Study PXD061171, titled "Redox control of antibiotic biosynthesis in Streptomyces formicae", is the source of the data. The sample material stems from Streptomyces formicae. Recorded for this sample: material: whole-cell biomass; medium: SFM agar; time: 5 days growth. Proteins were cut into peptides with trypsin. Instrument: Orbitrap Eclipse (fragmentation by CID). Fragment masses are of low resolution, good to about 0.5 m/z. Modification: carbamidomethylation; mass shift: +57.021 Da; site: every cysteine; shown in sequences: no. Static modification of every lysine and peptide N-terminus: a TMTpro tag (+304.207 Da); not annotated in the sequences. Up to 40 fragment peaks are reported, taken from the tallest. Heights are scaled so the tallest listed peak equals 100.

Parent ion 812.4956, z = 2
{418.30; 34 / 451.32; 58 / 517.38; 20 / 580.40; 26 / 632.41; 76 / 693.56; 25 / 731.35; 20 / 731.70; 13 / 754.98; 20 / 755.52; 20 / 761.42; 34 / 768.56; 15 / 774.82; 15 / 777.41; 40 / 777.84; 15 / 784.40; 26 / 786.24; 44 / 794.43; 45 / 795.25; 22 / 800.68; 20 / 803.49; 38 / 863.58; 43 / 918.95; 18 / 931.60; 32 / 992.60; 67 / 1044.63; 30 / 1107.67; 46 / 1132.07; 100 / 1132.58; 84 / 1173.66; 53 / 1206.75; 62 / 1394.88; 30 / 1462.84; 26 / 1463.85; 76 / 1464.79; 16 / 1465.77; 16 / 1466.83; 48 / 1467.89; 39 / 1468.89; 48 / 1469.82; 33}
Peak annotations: {"418.30": "b1", "451.32": "y1", "517.38": "b2", "580.40": "y2", "632.41": "b3", "693.56": "y3", "761.42": "b4", "803.49": "parent-H2O^2", "863.58": "y5", "931.60": "b6", "992.60": "y6", "1044.63": "b7", "1107.67": "y7", "1173.66": "b8", "1206.75": "y8"}
Sequence: LVDEGLLEK
Confidence: 99%
PTMs: only the fixed ones | Mass error: +1.6 ppm | Explained intensity: 43% | Bonds covered: 7 of 8 | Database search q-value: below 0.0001 | Protein's organism: Streptomyces formicae | Residues the ladder does not order: G5-L6